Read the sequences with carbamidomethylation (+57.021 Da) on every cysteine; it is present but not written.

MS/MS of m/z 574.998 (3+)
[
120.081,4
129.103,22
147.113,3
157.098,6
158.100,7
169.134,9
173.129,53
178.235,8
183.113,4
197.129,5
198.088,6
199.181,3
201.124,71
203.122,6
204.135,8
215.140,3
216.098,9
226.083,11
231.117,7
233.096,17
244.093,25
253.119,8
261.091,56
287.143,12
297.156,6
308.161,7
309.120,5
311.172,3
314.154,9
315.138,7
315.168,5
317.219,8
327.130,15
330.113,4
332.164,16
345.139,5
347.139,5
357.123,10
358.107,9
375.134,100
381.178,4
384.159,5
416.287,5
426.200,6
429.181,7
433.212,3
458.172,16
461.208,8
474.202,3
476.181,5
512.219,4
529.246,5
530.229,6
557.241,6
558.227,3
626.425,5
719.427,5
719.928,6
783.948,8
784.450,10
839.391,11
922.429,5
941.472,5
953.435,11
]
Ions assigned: a1 129.103, y1 147.113, b1 157.098, y2 204.135, y3 317.219, y4 416.287, y6 626.425, y13^2 719.427, y13^2+i 719.928, y14^2 783.948, y14^2+i 784.450
Putative peptide: [+43.0058]-IEEIRLEGNPIVLGK, probability 40%
Precursor neutral mass: 1721.972 Da

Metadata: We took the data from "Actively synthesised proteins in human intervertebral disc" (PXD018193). The biological source of the sample is Homo sapiens. Sample details: material: annulus fibrosus; clinical group: adolescent idiopathic scoliosis (young, non-degenerated); treatment: ex vivo explant culture with heavy arginine and lysine in hypoxia (1% oxygen); time: 7 days; medium: arginine- and lysine-free alpha-MEM with 10% dialysed FBS, Arg6 and Lys4. Digestion was done with trypsin. Setup: Orbitrap Fusion Lumos, HCD.